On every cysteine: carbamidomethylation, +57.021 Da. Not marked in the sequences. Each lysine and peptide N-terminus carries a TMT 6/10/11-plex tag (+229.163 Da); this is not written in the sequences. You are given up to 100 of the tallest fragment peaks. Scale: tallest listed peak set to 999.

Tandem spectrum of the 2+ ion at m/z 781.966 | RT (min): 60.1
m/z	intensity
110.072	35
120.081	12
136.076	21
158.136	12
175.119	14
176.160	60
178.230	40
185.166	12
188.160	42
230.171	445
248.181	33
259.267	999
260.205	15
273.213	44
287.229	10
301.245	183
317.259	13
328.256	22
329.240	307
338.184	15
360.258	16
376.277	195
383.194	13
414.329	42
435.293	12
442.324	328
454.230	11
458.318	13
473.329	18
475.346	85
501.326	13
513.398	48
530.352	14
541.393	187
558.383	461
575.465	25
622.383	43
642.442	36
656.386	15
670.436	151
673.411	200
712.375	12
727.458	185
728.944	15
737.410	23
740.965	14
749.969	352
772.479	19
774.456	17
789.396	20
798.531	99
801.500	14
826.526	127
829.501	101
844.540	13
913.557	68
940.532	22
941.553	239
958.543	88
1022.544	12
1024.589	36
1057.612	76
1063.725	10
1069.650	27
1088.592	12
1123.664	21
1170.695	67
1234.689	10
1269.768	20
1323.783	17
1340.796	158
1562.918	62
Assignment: VLVEGVN[Deamidated]M[Oxidation]VK
Probability correct: 0.99
Elemental formula: C64[13C]8H125N13[15N]2O20S; Measured neutral mass: 1561.917 Da; Stretches of unproven order: none
Explained peaks: 230.171 tag ion | 301.245 a1 | 329.240 b1 | 376.277 y1 | 414.329 a2 | 442.324 b2 | 458.318 y2-NH3 | 475.346 y2 | 513.398 a3 | 541.393 b3 | 558.383 y3-CH4SO | 622.383 y3 | 642.442 a4 | 670.436 b4 | 673.411 y4-CH4SO | 727.458 b5 | 737.410 y4 | 749.969 precursor-CH4SO^2+ | 772.479 y5-CH4SO | 798.531 a6 | 826.526 b6 | 829.501 y6-CH4SO | 913.557 a7 | 941.553 b7 | 958.543 y7-CH4SO | 1022.544 y7 | 1024.589 b8-CH4SO | 1057.612 y8-CH4SO | 1088.592 b8 | 1123.664 b9-CH4SO | 1170.695 y9-CH4SO | 1234.689 y9

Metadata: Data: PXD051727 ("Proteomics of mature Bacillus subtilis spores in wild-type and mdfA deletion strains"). The biological source of the sample is Bacillus subtilis PY79. The sample: strain: PY79; material: mature spores; extract: high pH reversed-phase peptide fraction; fraction: 3. Cleaved with trypsin. The data come from Orbitrap Fusion.